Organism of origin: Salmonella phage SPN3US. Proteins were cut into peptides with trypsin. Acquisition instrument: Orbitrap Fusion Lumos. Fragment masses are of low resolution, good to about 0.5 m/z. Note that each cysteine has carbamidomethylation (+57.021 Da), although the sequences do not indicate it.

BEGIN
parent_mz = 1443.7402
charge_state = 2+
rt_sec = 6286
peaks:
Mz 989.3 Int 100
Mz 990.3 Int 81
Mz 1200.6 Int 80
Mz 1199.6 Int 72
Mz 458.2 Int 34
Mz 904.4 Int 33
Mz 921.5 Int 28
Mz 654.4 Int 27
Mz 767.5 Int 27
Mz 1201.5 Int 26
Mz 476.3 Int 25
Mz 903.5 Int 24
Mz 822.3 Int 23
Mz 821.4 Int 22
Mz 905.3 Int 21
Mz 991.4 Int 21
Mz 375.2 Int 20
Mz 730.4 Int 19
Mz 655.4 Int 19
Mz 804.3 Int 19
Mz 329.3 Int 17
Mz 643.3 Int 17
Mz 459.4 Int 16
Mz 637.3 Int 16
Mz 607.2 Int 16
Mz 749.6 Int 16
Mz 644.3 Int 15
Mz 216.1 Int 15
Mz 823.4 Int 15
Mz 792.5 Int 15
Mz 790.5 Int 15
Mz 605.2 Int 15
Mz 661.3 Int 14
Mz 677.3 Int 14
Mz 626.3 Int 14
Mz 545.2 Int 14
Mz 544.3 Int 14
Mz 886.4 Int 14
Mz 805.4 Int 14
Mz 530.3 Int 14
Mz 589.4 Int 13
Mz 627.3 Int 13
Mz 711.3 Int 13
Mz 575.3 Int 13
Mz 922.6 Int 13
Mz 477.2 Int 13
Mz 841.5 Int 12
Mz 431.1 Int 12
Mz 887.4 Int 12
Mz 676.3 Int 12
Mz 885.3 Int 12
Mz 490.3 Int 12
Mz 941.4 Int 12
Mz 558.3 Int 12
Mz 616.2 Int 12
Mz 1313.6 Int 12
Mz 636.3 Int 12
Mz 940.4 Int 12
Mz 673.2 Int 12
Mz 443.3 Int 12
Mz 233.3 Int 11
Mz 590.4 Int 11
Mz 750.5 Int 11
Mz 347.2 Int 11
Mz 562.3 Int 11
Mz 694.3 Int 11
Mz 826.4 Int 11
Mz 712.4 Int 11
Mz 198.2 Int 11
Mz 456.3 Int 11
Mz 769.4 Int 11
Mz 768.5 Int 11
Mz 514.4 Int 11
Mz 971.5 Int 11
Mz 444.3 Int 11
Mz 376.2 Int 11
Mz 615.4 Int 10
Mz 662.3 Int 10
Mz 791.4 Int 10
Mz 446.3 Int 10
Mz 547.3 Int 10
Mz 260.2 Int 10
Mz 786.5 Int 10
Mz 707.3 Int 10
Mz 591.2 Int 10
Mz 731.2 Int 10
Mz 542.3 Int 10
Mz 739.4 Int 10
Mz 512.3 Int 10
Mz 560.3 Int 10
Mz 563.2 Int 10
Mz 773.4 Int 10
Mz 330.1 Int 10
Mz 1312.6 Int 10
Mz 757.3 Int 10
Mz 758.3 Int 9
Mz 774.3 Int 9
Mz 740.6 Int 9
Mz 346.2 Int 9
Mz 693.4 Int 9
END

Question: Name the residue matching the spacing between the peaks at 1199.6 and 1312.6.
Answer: The peaks are 113.0 apart, matching leucine or isoleucine (L/I) with residue mass 113.1.

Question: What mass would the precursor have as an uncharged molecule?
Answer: Neutral mass = 2 × (m/z − 1.00728) = 2885.466 Da.

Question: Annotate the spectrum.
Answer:
mz,ion
260.2,y2 +LK
490.3,y4 +DD
605.2,y5 +D
821.4,y7 +SE
989.3,y9 +PA
1199.6,y11 +PL
1312.6,y12 +L
476.3,b4
607.2,b5 +M
694.3,b6 +S
822.3,b7 +Q
921.5,b8 +V
458.2,b4-H2O
589.4,b5-H2O
676.3,b6-H2O
677.3,b6-NH3
903.5,b8-H2O
904.4,b8-NH3
347.2,a3
375.2,b3 or y3
823.4,b7+i
905.3,b8-NH3+i
922.6,b8+i

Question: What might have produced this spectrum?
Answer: FINTMSQVPTITQLLPLPASEDDDLK (confident, 99%)